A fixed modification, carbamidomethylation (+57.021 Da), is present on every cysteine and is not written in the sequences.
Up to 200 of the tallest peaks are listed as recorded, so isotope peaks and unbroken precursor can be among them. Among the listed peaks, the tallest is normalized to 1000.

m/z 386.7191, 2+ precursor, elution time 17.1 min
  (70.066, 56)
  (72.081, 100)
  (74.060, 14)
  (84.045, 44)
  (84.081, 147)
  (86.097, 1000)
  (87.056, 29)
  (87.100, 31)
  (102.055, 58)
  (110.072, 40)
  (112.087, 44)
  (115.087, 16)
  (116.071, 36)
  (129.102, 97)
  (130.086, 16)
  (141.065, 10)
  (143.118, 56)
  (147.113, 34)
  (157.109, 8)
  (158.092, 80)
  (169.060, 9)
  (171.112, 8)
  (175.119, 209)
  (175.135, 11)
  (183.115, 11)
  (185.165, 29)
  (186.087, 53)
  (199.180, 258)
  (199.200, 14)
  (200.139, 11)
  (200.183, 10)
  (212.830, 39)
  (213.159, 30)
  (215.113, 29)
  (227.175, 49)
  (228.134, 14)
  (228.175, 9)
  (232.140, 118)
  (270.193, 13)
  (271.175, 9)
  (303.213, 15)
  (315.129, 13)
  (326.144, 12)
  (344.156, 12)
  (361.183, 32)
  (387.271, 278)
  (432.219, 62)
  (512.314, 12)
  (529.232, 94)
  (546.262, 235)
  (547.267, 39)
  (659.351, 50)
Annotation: 175.12 [y1 +R]; 232.14 [y2 +G]; 361.18 [y3 +E]; 432.22 [y4 +A]; 546.26 [y5 +N]; 659.35 [y6 +L]; 227.18 [b2 +LL]; 157.11 [y1-H2O]; 158.09 [y1-NH3]; 215.11 [y2-NH3]; 344.16 [y3-NH3]; 529.23 [y5-NH3]; 199.18 [a2]; 186.09 [int. NA]; 200.14 [int. LN-CO]; 228.13 [int. LN]; 315.13 [int. NAE]; 84.05 [imm E-H2O]; 86.10 [imm L/I]; 87.06 [imm N]; 102.06 [imm E]; 112.09 [imm R-NH3]; 87.10 [imm L/I 13C]; 200.18 [a2 13C]; 547.27 [y5 13C]
Peptide matches:
#1 LLNAEGR (prob. 99%)
Chemical formula: C32H57N11O11; Theoretical neutral mass: 771.4239 Da; Backbone bonds with an ion: 6 of 6; Order not fixed by the main ion series: none

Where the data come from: The origin of the sample is Hyphomicrobium sp. MC8b. Experimental condition: strain: MC8b; material: cells; medium: mineral minimal medium; time: exponential phase; genome: PRJEB40967. For digestion, trypsin was used. The instrument in this experiment was Q Exactive HF.